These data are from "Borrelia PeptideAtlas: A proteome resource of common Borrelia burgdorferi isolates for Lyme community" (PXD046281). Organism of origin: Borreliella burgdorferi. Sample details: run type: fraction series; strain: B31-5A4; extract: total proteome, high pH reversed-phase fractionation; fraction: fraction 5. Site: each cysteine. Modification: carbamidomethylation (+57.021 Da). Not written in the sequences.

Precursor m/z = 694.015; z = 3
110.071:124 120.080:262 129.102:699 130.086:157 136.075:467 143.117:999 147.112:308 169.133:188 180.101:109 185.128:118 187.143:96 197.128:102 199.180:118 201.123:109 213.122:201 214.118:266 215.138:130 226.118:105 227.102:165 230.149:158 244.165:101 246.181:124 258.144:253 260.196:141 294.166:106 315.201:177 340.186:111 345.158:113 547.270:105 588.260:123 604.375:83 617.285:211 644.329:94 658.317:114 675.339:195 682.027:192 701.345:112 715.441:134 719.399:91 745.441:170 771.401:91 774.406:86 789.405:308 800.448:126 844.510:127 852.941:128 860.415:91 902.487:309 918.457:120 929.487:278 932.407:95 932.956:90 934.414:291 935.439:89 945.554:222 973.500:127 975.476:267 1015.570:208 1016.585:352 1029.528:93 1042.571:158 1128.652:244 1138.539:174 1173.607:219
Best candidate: unassigned
Measured neutral mass: 2079.023 Da